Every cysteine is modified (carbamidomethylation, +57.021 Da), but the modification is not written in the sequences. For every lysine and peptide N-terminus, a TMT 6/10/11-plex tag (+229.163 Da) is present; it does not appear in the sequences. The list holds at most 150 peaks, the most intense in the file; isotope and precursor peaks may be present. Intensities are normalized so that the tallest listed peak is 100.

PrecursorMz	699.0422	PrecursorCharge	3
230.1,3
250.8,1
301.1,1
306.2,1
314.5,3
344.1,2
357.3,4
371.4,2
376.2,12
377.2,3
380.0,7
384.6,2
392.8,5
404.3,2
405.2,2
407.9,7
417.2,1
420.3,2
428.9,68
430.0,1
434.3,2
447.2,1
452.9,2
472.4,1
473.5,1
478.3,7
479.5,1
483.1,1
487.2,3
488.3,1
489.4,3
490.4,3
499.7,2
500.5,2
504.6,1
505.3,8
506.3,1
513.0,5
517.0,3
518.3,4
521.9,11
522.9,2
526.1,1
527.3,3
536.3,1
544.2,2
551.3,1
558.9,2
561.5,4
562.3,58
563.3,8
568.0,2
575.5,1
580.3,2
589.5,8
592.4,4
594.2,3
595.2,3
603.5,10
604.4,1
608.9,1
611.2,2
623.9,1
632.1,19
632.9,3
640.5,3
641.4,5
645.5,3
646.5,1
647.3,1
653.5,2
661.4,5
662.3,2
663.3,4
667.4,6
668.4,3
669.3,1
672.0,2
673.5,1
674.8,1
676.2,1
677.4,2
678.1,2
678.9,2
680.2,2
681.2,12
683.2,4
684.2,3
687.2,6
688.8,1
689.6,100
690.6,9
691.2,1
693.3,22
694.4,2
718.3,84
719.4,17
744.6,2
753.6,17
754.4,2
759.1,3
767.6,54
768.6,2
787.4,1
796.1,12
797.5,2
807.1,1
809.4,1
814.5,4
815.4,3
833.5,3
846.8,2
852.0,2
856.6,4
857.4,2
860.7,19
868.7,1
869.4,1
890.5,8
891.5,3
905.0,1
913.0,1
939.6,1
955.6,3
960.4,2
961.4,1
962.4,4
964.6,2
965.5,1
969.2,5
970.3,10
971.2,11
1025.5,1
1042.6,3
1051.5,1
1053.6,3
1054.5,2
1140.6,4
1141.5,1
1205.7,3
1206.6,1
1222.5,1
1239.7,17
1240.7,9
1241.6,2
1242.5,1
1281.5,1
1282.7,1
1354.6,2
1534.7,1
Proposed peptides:
#1 RNQLDVSYGDGVGEK [very high]
Calculated monoisotopic mass: 2094.1111 Da; Mass error: -3.0 ppm; Intensity explained: 64%; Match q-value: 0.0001; Source protein: Kynurenine formamidase (Afmid, M0RC77); Location: 60-74; Organism: Rattus norvegicus; Residues the ladder does not order: R1-D5
Explained peaks: y(1) (376.2); y(1) M+1 (377.2); b(5)(2+) (428.9); b(6)(2+) (478.3); y(2) (505.3); y(2) M+1 (506.3); b(7)(2+) (521.9); y(8)(2+) (527.3); y(3) (562.3); y(3) M+1 (563.3); b(8)(2+) (603.5); b(9)(2+) (632.1); y(4) (661.4); y(4) M+1 (662.3); b(10)(2+) (689.6); parent-H2O(3+) (693.3); b(11)(2+) or y(5) (718.3); b(12)(2+) (767.6); b(13)(2+) (796.1); y(6) (833.5); b(5) (856.6); b(5) M+1 (857.4); b(14)(2+) (860.7); y(7) (890.5); y(7) M+1 (891.5); b(6) (955.6); b(7) (1042.6); y(8) (1053.6); y(9) (1140.6); y(9) M+1 (1141.5); b(8) (1205.7); b(8) M+1 (1206.6); y(10) (1239.7); y(10) M+1 (1240.7)

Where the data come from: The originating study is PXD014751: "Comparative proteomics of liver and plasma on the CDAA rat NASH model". The sample was sourced from Rattus norvegicus. The sample: strain: Han Wistar (RjHan:WI); time: 12 weeks on diet; diet: CDAA and CSAA animals mixed in one TMT plex. Digested with trypsin. The mass spectrometer used was Orbitrap Fusion Lumos, with CID as the fragmentation method. Fragment masses are of low resolution, good to about 0.5 m/z.